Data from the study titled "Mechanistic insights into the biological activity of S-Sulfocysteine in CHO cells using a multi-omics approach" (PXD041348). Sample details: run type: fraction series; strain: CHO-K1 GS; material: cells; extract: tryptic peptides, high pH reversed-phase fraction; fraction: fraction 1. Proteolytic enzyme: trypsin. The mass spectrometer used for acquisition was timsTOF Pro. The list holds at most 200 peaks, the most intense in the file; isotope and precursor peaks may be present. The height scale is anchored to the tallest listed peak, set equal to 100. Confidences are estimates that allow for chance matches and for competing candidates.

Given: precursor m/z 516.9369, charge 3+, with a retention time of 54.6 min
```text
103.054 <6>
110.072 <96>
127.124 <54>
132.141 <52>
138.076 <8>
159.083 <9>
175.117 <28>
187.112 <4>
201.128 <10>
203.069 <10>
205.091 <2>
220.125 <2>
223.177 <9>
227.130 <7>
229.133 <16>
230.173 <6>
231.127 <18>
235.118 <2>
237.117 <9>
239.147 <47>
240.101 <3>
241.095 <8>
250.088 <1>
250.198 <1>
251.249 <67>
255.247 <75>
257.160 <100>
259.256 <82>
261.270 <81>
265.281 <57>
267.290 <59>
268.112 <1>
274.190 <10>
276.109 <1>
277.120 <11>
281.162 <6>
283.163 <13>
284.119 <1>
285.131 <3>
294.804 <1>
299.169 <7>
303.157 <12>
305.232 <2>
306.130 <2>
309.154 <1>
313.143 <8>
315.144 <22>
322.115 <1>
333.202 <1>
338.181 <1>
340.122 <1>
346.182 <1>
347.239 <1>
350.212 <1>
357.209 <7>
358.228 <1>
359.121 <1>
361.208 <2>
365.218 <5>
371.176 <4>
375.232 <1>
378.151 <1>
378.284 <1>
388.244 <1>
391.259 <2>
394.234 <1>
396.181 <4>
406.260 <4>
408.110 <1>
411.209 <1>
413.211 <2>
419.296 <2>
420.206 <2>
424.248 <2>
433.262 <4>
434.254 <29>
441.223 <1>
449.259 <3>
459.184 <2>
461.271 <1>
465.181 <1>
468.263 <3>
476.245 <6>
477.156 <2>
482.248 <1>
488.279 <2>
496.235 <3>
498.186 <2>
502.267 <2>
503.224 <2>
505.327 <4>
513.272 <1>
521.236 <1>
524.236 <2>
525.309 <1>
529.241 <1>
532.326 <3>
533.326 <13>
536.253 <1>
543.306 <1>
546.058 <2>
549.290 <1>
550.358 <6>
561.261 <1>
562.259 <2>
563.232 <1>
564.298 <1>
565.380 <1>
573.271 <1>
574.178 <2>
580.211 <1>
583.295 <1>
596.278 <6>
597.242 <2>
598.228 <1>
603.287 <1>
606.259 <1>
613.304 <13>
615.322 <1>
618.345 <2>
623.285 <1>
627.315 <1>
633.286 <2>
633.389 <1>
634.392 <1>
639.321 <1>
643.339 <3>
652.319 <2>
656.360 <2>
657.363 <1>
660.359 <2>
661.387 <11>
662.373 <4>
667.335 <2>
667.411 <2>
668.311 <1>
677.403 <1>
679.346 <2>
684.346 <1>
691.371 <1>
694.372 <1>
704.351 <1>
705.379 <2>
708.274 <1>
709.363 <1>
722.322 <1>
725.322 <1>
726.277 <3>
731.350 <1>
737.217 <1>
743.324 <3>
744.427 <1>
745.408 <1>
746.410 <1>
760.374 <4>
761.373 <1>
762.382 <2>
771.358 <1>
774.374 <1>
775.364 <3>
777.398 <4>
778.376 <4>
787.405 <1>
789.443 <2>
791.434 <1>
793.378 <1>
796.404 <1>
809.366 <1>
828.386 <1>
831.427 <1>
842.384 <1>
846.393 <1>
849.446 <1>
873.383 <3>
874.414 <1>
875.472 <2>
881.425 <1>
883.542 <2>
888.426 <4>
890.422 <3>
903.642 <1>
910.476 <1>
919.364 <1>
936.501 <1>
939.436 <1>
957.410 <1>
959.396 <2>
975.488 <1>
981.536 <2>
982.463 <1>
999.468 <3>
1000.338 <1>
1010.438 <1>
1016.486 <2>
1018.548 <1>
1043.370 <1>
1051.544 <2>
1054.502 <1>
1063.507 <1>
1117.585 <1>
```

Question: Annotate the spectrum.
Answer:
175.117 → y1 +R
274.190 → y2 +V
476.245 → y4 +SD
613.304 → y5 +H
760.374 → y6 +F
888.426 → y7 +Q
1016.486 → y8 +Q
434.254 → b1 +[TMTpro]-E
533.326 → b2 +V
661.387 → b3 +Q
789.443 → b4 +Q
936.501 → b5 +F
257.160 → y2-NH3
596.278 → y5-NH3
999.468 → y8-NH3
679.346 → b9-NH3^2
406.260 → a1
505.327 → a2
633.389 → a3
322.115 → internal HSD-H2O
340.122 → internal HSD
110.072 → immonium H
127.124 → reporter ion
132.141 → reporter ion
634.392 → a3 M+1
761.373 → y6 M+1

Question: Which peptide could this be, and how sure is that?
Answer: [TMTpro]-EVQQFHSDVR
How sure: 90%